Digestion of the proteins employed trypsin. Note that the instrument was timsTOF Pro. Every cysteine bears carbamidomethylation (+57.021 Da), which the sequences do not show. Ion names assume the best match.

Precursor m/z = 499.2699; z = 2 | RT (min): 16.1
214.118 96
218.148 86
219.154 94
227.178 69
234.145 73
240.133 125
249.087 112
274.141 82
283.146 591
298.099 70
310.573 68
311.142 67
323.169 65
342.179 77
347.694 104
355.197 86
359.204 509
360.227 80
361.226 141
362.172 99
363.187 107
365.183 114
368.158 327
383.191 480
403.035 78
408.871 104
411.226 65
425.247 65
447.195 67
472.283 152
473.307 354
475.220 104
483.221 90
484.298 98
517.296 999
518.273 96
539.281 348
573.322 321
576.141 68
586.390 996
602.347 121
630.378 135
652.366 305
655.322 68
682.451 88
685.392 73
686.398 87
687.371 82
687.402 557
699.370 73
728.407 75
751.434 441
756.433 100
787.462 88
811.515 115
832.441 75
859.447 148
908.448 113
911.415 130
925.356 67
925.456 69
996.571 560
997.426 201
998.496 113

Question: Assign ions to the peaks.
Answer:
  234.145 y2 +SK
  517.296 y5 +PSV
  630.378 y6 +I
  687.402 y7 +G
  311.142 b2 +FY
  368.158 b3 +G
  832.441 y8-H2O
  283.146 a2
  274.141 int SVS
  355.197 int GIPS

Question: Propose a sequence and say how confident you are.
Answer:
1. FYGIPSVSK, probability 98%

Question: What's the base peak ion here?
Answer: The peak at m/z 517.296 is y5: the last 5 residues (PSVSK), charge 1+.

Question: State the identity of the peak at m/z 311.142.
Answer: Peak at m/z 311.142, assigned b2: the first 2 residues (FY), charge 1+.

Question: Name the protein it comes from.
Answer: Centromere DNA-binding protein complex CBF3 subunit A (CBF2, P32504), residues 294 to 302.

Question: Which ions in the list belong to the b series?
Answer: b2 and b3.